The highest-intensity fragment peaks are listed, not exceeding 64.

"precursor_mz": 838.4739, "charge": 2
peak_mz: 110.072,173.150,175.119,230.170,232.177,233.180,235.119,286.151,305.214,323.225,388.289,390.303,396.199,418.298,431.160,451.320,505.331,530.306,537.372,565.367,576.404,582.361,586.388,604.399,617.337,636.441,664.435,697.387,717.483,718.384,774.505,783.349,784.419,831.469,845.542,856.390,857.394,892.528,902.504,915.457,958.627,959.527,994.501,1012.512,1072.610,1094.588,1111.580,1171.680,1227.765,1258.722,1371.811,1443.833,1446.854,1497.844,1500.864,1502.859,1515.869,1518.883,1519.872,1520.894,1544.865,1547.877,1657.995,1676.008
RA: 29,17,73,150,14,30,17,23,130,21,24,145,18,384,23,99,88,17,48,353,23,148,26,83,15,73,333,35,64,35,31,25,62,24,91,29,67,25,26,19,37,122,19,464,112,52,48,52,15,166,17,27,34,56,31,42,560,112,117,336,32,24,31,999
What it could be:
* (tmtpro)-LFVPMSDMK(tmtpro): near certain
Modified residues: a TMTpro tag on the N-terminus and a TMTpro tag on K9
Formula: C64[13C]14H128N12[15N]4O19S2
Theoretical neutral mass: 1674.9334 Da
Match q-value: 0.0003
From protein: Titin (TTN, A0A9F5I8Y1)
Organism: Python bivittatus
Precursor neutral mass: 1674.933 Da
Peak labels: whole tag 305.214; a1 390.303; b1 418.298; internal PMSD 431.160; y1 451.320; a2 537.372; b2 565.367; y2 582.361; a3 636.441; b3 664.435; y3 697.387; y4 784.419; b5 892.528; y5 915.457; y6-H2O 994.501; y6 1012.512; b7 1094.588; y7 1111.580

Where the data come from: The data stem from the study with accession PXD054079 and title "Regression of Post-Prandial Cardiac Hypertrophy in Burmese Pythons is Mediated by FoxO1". The biological material was derived from Python bivittatus. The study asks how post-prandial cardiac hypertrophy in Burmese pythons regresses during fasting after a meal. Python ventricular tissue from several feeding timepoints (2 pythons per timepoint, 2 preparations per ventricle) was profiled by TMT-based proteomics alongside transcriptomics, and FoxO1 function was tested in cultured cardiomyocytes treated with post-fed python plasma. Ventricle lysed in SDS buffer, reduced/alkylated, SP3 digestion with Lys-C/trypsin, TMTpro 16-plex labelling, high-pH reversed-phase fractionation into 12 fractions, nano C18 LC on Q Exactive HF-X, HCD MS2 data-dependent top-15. Sample details: material: heart ventricle tissue; mixed: pooled feeding timepoints (TMT multiplex). Proteolytic enzyme: trypsin. MS/MS acquired on Q Exactive HF-X. Fragment m/z values are singly charged equivalents where a charge could be assigned, and as recorded otherwise.